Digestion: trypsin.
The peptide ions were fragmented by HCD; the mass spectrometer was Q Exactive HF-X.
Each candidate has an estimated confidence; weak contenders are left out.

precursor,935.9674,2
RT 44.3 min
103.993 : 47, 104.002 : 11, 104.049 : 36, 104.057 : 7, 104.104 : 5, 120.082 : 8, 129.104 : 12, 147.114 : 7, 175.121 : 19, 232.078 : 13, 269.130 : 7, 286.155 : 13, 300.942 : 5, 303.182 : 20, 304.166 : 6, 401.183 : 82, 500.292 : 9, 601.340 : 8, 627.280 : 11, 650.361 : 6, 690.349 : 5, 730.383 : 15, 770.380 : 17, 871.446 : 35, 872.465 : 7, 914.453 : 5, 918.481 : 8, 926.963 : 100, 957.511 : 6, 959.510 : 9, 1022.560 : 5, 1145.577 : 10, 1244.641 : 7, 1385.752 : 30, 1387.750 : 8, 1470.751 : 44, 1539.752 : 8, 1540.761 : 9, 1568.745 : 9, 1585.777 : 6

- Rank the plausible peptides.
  {"ERDPEVWSAIQQEGAR": "99%"}

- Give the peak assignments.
  y1 175.121, b2-NH3 269.130, b2 286.155, y3 303.182, b3 401.183, b5 627.280, y15++ 871.446, y8 872.465, p-H2O++ 926.963, y9 959.510, y10 1145.577, y11 1244.641, y13 1470.751, a13 1540.761, b13 1568.745, y14 1585.777

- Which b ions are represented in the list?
  b2, b3, b5 and b13.

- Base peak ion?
  m/z 926.963 is due to p-H2O++, that is, the whole peptide after loss of water.

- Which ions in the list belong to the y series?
  y1, y3, y8, y9, y10, y11, y13, y14 and y15.

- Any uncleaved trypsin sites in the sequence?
  1 left uncut: after R2.